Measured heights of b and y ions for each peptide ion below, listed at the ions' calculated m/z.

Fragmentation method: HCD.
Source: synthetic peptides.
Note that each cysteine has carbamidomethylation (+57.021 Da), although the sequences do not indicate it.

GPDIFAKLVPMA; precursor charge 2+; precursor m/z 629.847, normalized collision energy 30
[155.0815,6] "b2"
[221.0954,11] "y2"
[270.1085,43] "b3"
[318.1482,100] "y3"
[383.1925,11] "b4"
[417.2166,4] "y4"
[519.8027,6] "b10++"
[530.2609,5] "b5"
[601.2980,7] "b6"
[658.3956,3] "y6"
[842.4771,19] "b8"
[876.5012,16] "y8"
[941.5455,57] "b9"

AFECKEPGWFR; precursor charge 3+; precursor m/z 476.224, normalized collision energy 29
[175.1190,7] "y1"
[219.1128,16] "b2"
[322.1874,10] "y2"
[331.6741,14] "y5++"
[348.1554,3] "b3"
[460.2429,6] "y7++"
[508.2667,10] "y3"
[540.2582,22] "y8++"
[565.2881,19] "y4"
[604.7795,14] "y9++"
[662.3409,100] "y5"
[678.3137,7] "y10++"
[765.3236,5] "b6"
[791.3835,23] "y6"
[919.4785,12] "y7"
[1079.5092,2] "y8"

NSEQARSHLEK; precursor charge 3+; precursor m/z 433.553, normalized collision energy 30
[147.1128,42] "y1"
[202.0822,11] "b2"
[276.1554,19] "y2"
[385.2194,2] "y6++"
[389.2395,17] "y3"
[420.7379,34] "y7++"
[484.7672,59] "y8++"
[549.2885,57] "y9++"
[592.8046,100] "y10++"
[613.3304,3] "y5"
[840.4686,2] "y7"